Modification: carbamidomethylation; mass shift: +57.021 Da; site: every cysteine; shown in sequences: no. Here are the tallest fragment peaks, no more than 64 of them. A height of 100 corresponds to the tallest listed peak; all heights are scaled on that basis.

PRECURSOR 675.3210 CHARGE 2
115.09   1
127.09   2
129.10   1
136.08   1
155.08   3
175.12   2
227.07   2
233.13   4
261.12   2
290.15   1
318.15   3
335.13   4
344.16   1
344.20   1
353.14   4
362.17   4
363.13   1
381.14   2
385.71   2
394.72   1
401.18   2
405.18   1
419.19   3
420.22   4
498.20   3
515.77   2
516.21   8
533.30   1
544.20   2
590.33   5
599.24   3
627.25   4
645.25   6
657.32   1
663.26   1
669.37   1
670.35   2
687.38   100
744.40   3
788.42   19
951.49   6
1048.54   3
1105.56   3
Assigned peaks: 175.12 = y1 +R | 420.22 = y4 +SAS | 533.30 = y5 +L | 590.33 = y6 +G | 687.38 = y7 +P | 344.20 = y7 2+ | 788.42 = y8 +T | 394.72 = y8 2+ | 951.49 = y9 +Y | 1048.54 = y10 +P | 1105.56 = y11 +G | 663.26 = b6 | 669.37 = y7-H2O | 670.35 = y7-NH3 | 385.71 = y8-H2O 2+ | 515.77 = y10-H2O 2+ | 227.07 = b2-H2O | 381.14 = b4-H2O | 544.20 = b5-H2O | 645.25 = b6-H2O | 127.09 = internal GP-CO | 155.08 = internal GP | 233.13 = internal PY-CO | 261.12 = internal PY | 318.15 = internal GPY | 344.16 = internal PYT-H2O | 362.17 = internal PYT | 419.19 = internal GPYT | 136.08 = Imm-Y
Putative peptide: EDGPYTPGLSASR (99%)
Calculated monoisotopic mass: 1348.6259 Da; Intensity explained: 84%; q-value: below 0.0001; Protein: Kinase (SMACR_01035, A0A8S8ZUU4); Taxon: Sordaria macrospora; Order not fixed by the main ion series: E1-D2, S10-S12

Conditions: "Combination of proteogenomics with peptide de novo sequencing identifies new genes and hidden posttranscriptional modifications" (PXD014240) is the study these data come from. Origin (species): Sordaria macrospora. Sample details: strain: R19027 (wild type); genotype: wild type; genome: PRJNA391581; material: mycelium; time: 7 days; medium: BMM liquid medium; method: trypsin digestion, pH 8. The digestion used trypsin.